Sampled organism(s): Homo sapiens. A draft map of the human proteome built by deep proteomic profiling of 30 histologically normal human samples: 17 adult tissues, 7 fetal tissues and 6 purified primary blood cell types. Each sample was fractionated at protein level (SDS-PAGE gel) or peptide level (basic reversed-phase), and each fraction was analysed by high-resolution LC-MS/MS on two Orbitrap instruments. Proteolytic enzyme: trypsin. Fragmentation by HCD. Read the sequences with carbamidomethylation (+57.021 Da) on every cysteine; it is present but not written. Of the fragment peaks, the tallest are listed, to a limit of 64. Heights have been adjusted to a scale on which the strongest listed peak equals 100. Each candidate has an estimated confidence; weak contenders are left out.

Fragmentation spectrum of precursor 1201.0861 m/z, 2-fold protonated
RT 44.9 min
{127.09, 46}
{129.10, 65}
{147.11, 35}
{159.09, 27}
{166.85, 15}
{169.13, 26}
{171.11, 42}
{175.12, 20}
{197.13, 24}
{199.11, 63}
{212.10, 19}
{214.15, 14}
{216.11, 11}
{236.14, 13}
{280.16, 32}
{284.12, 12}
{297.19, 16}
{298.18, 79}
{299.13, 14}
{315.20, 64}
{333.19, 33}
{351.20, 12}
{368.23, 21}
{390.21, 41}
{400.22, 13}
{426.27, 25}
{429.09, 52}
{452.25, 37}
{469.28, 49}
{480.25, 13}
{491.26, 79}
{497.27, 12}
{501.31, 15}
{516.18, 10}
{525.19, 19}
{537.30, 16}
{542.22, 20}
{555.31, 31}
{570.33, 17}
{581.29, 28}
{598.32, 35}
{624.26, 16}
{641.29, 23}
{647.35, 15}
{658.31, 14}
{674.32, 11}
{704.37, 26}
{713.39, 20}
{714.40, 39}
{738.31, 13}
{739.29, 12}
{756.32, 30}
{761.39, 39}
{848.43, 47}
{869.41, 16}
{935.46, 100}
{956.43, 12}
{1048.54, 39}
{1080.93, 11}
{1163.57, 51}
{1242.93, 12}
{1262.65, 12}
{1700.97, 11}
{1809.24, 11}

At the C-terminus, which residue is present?
Lysine, written K.

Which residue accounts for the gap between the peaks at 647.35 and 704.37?
The difference is 57.02, which corresponds to glycine (G), residue mass 57.02.

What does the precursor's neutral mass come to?
Mass (neutral) 2400.158 Da, computed as (m/z − 1.00728) × 2.

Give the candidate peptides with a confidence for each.
1. TPVK(carb)EPNSENVDISSGGGVTGWK (0.95)

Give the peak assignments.
y1-18 at 129.10; y1 at 147.11; imm W at 159.09; internal PV-28 at 169.13; a2 at 171.11; internal PV at 197.13; b2 at 199.11; internal PN at 212.10; b3-18 at 280.16; b3 at 298.18; internal PNS at 299.13; y2 at 333.19; internal PVK(carb) at 368.23; y3 at 390.21; internal VK(carb)E at 400.22; b4-17 at 452.25; b4 at 469.28; y4 at 491.26; internal PVK(carb)E at 497.27; internal PNSEN at 542.22; a5 at 570.33; b5-17 at 581.29; b5 at 598.32; internal PNSENV at 641.29; y6 at 647.35; y7 at 704.37; y8 at 761.39; y9 at 848.43; b17-17^2+ at 869.41; y10 at 935.46; y11 at 1048.54; y12 at 1163.57

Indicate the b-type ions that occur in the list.
b2, b3, b4 and b5.

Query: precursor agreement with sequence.
Against the calculated m/z of 1201.0851, the error is +0.8 ppm.